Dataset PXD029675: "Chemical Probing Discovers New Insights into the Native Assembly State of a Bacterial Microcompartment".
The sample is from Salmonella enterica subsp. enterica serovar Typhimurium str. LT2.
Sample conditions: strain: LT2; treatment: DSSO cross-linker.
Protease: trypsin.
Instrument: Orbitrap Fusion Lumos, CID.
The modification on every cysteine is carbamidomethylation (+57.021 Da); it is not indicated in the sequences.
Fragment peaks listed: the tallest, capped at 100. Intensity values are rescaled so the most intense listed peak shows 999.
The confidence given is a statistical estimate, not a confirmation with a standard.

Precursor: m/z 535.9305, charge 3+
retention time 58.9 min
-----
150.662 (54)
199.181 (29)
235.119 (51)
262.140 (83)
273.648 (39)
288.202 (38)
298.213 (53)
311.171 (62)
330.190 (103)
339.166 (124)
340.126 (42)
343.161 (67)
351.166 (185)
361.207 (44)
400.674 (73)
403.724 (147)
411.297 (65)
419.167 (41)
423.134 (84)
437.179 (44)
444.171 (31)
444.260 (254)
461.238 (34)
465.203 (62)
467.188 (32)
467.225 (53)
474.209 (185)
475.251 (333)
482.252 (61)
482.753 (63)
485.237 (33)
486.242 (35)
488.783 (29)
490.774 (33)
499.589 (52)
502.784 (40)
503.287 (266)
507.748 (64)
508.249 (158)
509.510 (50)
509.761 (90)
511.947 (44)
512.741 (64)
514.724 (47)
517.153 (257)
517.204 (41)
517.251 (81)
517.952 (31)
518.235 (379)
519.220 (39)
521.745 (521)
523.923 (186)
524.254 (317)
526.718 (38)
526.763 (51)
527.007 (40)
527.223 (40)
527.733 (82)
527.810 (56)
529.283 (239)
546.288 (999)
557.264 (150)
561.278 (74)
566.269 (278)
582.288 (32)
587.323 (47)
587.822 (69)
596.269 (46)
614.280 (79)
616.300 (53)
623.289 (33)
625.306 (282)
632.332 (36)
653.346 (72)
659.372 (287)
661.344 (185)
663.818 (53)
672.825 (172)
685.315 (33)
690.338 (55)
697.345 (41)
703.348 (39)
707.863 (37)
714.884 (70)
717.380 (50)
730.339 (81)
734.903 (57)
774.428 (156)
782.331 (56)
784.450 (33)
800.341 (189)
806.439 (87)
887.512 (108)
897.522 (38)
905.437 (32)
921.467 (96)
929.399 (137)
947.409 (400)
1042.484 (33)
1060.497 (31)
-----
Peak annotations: 262.140 = y2 +DK; 361.207 = y3 +V; 475.251 = y4 +N; 546.288 = y5 +A; 273.648 = y5^2+; 659.372 = y6 +L; 330.190 = y6^2+; 806.439 = y7 +F; 403.724 = y7^2+; 921.467 = y8 +D; 461.238 = y8^2+; 561.278 = y10^2+ +EA; 625.306 = y11^2+ +Q; 703.348 = y13^2+ +GV; 485.237 = b5; 614.280 = b6 +E; 685.315 = b7 +A; 800.341 = b8 +D; 947.409 = b9 +F; 1060.497 = b10 +L; 616.300 = y11-18^2+; 339.166 = b4-18; 467.225 = b5-18; 596.269 = b6-18; 782.331 = b8-18; 929.399 = b9-18; 1042.484 = b10-18; 444.171 = internal QEAD
Suggested sequence: EAGVQEADFLANVDK, probability 99%
PTMs: none
Formula: C69H108N18O26
Monoisotopic mass: 1604.7682 Da
Precursor mass error: +0.9 ppm
Intensity explained: 37%
Neutral mass: 1604.770 Da
Residues the ladder does not order: E1-A2, G3-V4, D14-K15